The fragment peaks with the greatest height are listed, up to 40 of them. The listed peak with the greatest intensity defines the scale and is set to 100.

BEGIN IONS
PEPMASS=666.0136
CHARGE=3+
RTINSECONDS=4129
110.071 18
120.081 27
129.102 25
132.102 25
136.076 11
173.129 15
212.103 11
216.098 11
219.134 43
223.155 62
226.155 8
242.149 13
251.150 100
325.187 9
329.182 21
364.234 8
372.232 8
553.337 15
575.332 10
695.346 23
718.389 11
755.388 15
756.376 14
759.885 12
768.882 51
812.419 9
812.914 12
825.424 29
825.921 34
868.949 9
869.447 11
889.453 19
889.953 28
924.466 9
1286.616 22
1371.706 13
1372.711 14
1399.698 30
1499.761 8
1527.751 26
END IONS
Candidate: HLPNLTEEQRNGFIQSL - 90%
Mods: none; Mass error: +0.8 ppm; Explained intensity: 64%; Protein's organism: Staphylococcus aureus; Neutral mass: 1995.019 Da; Order not fixed by the main ion series: H1-L2, P3-L5, T6-G12
Ions assigned: imm. H (110.071); imm. F (120.081); y1 (132.102); internal PN (212.103); internal QS (216.098); y2 (219.134); a2 (223.155); internal IQ (242.149); b2 (251.150); internal LPN (325.187); y3-H2O (329.182); b5 (575.332); b12^2+ (695.346); b13^2+ (768.882); b14^2+ (825.424); b14^2+ isotope (825.921); b15^2+ (889.453); b15^2+ isotope (889.953)

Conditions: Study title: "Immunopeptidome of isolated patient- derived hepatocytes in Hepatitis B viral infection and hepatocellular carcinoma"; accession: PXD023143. The sample derives from Homo sapiens. Experimental condition: extract: HLA-I bound peptides (immunoprecipitation). Was there a digestion step? No, the peptides were measured without protease treatment. Instrument used: Orbitrap Fusion Lumos. Fragmentation used: HCD.